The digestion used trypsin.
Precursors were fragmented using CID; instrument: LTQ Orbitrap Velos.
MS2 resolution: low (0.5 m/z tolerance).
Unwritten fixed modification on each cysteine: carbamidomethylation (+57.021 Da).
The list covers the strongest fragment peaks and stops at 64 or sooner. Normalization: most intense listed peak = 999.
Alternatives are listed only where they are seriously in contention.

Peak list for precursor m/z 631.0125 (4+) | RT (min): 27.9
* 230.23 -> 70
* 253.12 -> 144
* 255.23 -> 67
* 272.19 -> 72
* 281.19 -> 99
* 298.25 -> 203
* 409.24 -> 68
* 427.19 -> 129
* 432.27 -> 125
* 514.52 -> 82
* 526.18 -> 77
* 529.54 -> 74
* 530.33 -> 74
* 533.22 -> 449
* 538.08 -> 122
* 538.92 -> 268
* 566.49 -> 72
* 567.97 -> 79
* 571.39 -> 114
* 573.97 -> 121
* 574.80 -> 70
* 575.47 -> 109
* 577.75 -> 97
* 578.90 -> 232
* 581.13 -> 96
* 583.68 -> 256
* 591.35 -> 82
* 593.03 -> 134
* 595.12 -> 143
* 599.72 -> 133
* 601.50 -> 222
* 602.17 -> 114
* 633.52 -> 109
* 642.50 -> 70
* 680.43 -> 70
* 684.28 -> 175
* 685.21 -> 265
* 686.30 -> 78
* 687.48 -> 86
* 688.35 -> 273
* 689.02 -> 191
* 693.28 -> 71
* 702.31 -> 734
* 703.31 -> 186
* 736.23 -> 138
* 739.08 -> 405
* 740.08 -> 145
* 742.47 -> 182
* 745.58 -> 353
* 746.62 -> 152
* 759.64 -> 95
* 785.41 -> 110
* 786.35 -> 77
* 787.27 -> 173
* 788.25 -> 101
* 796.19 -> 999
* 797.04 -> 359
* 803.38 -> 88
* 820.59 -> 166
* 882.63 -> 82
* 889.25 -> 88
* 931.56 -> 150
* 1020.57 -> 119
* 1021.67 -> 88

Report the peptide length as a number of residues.
Length: 20 residues.

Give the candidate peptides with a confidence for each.
CHECDTKNTFACDHIVTCPR, 90%

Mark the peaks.
y2-NH3 255.23, y2 272.19, b2 298.25, b3-H2O 409.24, b3 427.19, y3 432.27, y4 533.22, b9²⁺ or y14³⁺ 573.97, b5-H2O 684.28, y11²⁺ 688.35, b5 702.31, b5 13C 703.31, y12²⁺ 739.08, y18³⁺ 742.47, y6 745.58, y6 13C 746.62, b6-H2O 785.41, y13²⁺ 796.19, b6 803.38, b13²⁺ 820.59, y7 882.63, b14²⁺ 889.25, b7 931.56

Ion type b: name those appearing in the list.
b2, b3, b5, b6, b7, b13 and b14.

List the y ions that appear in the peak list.
y2, y3, y4, y6, y7, y11, y12, y13 and y18.

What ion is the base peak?
The peak at m/z 796.19 is y13²⁺: the last 13 residues (NTFACDHIVTCPR), charge 2+.